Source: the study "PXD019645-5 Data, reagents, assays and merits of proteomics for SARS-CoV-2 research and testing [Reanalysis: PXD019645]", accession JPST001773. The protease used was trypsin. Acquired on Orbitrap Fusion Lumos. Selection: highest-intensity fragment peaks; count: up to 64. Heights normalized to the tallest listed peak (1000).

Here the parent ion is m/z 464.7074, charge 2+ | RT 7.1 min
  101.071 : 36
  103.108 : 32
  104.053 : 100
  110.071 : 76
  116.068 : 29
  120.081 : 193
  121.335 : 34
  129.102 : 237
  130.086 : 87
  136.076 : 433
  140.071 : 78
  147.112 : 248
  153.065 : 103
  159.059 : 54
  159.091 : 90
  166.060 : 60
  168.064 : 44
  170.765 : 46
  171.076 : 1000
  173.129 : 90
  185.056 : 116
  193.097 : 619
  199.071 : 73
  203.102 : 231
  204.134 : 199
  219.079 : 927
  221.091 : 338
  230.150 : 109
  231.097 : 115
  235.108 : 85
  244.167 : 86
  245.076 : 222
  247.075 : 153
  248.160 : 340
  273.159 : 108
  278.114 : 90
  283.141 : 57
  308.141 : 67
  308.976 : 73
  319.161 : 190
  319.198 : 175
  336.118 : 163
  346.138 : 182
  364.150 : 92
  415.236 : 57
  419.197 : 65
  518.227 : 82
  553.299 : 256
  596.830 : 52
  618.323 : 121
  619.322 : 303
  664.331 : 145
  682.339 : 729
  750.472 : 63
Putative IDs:
* DMESFATK (0.99)
Modified residues: none
Calculated monoisotopic mass: 927.4008 Da
Precursor error: -0.6 ppm
Explained intensity: 41%
Neutral mass: 927.400 Da
Annotated peaks:
  101.071 : 36 n/a
  103.108 : 32 n/a
  104.053 : 100 imm. M
  110.071 : 76 n/a
  116.068 : 29 n/a
  120.081 : 193 imm. F
  121.335 : 34 n/a
  129.102 : 237 y1-18
  130.086 : 87 y1-17
  136.076 : 433 n/a
  140.071 : 78 n/a
  147.112 : 248 y1
  153.065 : 103 n/a
  159.059 : 54 n/a
  159.091 : 90 n/a
  166.060 : 60 n/a
  168.064 : 44 n/a
  170.765 : 46 n/a
  171.076 : 1000 n/a
  173.129 : 90 n/a
  185.056 : 116 n/a
  193.097 : 619 n/a
  199.071 : 73 n/a
  203.102 : 231 n/a
  204.134 : 199 n/a
  219.079 : 927 a2
  221.091 : 338 n/a
  230.150 : 109 y2-18
  231.097 : 115 n/a
  235.108 : 85 n/a
  244.167 : 86 n/a
  245.076 : 222 n/a
  247.075 : 153 b2
  248.160 : 340 y2
  273.159 : 108 n/a
  278.114 : 90 n/a
  283.141 : 57 n/a
  308.141 : 67 n/a
  308.976 : 73 n/a
  319.161 : 190 n/a
  319.198 : 175 y3
  336.118 : 163 n/a
  346.138 : 182 internal-ESF-18
  364.150 : 92 internal-ESF
  415.236 : 57 n/a
  419.197 : 65 n/a
  518.227 : 82 n/a
  553.299 : 256 y5
  596.830 : 52 n/a
  618.323 : 121 n/a
  619.322 : 303 n/a
  664.331 : 145 y6-18
  682.339 : 729 y6
  750.472 : 63 n/a